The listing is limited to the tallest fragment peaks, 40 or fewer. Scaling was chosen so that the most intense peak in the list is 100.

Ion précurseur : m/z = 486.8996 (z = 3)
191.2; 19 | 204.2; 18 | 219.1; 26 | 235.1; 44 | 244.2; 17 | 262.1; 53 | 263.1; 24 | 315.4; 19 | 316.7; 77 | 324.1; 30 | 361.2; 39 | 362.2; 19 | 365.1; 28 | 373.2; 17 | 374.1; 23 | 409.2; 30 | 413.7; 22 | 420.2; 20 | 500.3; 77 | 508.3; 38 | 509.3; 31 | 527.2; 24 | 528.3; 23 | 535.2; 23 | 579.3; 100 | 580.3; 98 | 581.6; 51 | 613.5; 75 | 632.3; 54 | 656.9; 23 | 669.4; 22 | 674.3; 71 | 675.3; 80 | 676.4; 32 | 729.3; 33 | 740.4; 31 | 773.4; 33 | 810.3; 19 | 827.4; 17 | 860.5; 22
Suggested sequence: DFVHLGASPDTN(deam)GK (high)
Precursor error: -1.2 ppm | Matched intensity: 22% | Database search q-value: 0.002 | Taxon: Mus musculus | Residues whose order the peaks leave open: D1-G6, T11-N12
Peak assignments:
204.2: y2+
235.1: a2+
316.7: y6++
420.2: y4+
535.2: y5+
632.3: y6+
656.9: b13++
669.4: b6+
740.4: b7+
827.4: b8+

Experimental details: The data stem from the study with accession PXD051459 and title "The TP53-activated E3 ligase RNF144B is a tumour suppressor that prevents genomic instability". Organism: Mus musculus. Conditions of this sample: material: oncogene-expressing (E1A, HRas G12V) mouse embryonic fibroblasts; genotype: Rnf144b knockdown (shRNA); medium: DMEM with 10% FBS. Digestion: trypsin. Precursors were fragmented using HCD; instrument: Orbitrap Eclipse. The fragment scans are low resolution (about ±0.5 m/z).